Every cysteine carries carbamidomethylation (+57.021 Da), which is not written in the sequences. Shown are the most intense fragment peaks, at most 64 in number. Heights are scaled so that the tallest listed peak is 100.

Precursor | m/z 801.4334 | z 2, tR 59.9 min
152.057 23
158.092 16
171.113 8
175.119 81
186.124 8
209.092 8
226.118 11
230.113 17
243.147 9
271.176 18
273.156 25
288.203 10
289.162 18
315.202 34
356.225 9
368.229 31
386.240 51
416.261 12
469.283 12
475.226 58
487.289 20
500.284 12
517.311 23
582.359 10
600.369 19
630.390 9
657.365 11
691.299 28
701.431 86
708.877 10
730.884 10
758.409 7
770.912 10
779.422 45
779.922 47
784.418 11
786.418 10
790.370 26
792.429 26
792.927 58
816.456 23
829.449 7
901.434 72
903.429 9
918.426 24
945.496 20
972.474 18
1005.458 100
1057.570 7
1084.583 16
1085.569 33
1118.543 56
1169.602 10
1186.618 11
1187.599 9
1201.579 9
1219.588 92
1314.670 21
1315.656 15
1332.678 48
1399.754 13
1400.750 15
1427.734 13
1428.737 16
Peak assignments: y1 175.119; y2 288.203; y3 416.261; y4 517.311; y5 630.390; y6 701.431; y7 816.456; y8 945.496; b2 171.113; b6 657.365; b7 786.418; b8 901.434; b9 972.474; b10 1085.569; b11 1186.618; b12 1314.670; b13 1427.734; y1-NH3 158.092; y2-NH3 271.176; y4-NH3 500.284; y9-NH3 1084.583; a10 1057.570; a13 1399.754; precursor-H2O^2+ 792.429; precursor-NH3^2+ 792.927; a13 M+1 1400.750; b13 M+1 1428.737
Sequence: LGTTQREDAITQLR
Assignment confidence: confident, 99%
PTMs: none
Theoretical neutral mass: 1600.8533 Da
Share of listed intensity explained: 41%
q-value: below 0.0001
Protein: Membrane fusion protein (MFP) family protein (SPO3729, Q5LM35)
Protein's organism: Ruegeria pomeroyi
Measured neutral mass: 1600.852 Da
Residues the ladder does not order: L1-G2, T3-R6

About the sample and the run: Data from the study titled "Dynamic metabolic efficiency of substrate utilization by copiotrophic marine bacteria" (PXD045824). Species in the dataset: Alteromonas macleodii and Ruegeria pomeroyi DSS-3. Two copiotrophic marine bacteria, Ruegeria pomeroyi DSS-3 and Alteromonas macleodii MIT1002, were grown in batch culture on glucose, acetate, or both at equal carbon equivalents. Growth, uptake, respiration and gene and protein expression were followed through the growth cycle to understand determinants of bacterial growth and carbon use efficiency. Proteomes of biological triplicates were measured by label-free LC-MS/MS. Experimental condition: strain: DSS-3; material: cells; medium: glucose + acetate. The proteins had been digested by trypsin. Acquisition was done on Orbitrap Fusion.